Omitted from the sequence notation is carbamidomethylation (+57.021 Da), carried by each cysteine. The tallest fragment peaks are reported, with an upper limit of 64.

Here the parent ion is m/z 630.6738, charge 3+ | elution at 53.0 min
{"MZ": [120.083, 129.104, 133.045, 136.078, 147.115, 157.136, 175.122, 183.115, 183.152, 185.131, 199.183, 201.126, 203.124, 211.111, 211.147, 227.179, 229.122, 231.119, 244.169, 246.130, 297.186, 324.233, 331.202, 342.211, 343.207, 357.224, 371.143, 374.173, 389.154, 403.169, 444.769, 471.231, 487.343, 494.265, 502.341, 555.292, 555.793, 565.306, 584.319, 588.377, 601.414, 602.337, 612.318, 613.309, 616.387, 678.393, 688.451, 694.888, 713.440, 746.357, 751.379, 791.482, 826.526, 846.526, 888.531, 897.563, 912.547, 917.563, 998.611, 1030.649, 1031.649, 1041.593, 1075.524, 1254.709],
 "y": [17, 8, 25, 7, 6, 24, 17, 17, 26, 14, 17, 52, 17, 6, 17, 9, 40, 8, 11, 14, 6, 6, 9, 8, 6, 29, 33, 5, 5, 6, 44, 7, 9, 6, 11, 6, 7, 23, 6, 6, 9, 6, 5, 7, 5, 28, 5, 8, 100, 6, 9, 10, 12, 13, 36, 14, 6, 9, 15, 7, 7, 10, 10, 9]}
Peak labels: y1 +R (175.122) | y4 +AIK (487.343) | y5 +E (616.387) | y6 +P (713.440) | y6++ (357.224) | y7 +I (826.526) | y8 +A (897.563) | y9 +T (998.611) | y12++ +ENF (694.888) | b2 +EV (229.122) | b3 +C (389.154) | b2-H2O (211.111) | b3-H2O (371.143) | a2 (201.126) | int CIE (403.169) | immonium F (120.083) | immonium C(cam) (133.045)
Candidate: EVCIENFTAIPEAIKR
Confidence: 0.99
Calculated mass: 1888.9717 Da
Explained intensity: 42%
Cleavages seen: 10 of 15
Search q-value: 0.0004
From protein: PF03932 family protein CutC (cutC, A0A5F0ME39)
Residues: 5-20
Species: Carnobacterium divergens
Neutral mass: 1889.000 Da
Order not fixed by the main ion series: E1-V2, E5-F7, A13-K15

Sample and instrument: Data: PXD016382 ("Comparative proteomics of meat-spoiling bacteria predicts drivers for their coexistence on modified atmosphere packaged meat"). Digestion enzyme: trypsin. The peptide ions were fragmented by HCD; the mass spectrometer was Q Exactive HF-X.